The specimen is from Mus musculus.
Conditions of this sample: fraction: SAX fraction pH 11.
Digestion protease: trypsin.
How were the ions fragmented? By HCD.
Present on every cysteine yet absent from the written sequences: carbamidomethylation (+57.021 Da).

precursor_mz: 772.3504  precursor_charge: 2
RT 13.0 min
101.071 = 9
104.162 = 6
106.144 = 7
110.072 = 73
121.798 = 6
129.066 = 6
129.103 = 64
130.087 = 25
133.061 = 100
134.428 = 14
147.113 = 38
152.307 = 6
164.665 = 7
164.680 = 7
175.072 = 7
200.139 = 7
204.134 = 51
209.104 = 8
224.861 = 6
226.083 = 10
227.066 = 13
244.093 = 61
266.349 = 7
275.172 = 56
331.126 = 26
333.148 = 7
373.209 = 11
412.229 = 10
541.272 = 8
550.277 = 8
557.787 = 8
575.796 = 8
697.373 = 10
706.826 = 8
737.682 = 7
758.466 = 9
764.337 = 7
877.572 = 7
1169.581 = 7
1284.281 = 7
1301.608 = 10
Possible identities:
1. DQSDQCLREHAGK	high
Monoisotopic mass: 1542.6845 Da; Share of listed intensity explained: 62%; Protein's organism: Mus musculus; Observed mass: 1542.686 Da; Residues the ladder does not order: D1-Q2, D4-L7
Ions assigned: y(1) +K (147.113); y(2) +G (204.134); y(3) +A (275.172); y(4) +H (412.229); y(5) +E (541.272); y(6) +R (697.373); b(2) +DQ (244.093); b(3) +S (331.126); y(1)-H2O (129.103); y(1)-NH3 (130.087); b(2)-H2O (226.083); b(2)-NH3 (227.066); int AG (129.066); int HA (209.104); immonium Q (101.071); immonium H (110.072)